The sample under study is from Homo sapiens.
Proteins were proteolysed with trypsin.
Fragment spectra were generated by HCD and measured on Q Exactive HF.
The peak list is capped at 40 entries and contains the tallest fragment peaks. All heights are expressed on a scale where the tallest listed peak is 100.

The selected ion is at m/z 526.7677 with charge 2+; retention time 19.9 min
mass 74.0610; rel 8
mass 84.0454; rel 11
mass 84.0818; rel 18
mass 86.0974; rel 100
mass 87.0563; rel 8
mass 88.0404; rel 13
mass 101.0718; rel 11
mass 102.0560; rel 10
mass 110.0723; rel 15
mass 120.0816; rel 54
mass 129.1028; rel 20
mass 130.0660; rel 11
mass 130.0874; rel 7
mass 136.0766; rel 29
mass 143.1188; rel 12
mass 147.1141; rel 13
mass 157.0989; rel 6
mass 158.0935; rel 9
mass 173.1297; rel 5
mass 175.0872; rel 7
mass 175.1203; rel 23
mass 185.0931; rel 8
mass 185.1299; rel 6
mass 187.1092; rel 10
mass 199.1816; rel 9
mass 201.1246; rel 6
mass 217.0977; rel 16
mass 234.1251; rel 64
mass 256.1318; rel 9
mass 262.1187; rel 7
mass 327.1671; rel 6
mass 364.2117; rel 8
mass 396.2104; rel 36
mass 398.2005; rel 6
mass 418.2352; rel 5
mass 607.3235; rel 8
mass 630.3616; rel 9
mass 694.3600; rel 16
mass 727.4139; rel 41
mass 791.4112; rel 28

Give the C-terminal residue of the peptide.
Arginine, written R.

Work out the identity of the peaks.
74.0610	immonium T
86.0974	immonium L/I
87.0563	a1
120.0816	immonium F
157.0989	int. PS-CO
158.0935	y1-NH3
175.1203	y1
185.0931	int. PS
234.1251	a2
256.1318	int. PSA
262.1187	b2
364.2117	y7-CH4SO(2+)
396.2104	y7(2+)
607.3235	y5
630.3616	y6-CH4SO
694.3600	y6
727.4139	y7-CH4SO
791.4112	y7

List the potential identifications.
NFPSAM[Oxidation]ITR 0.98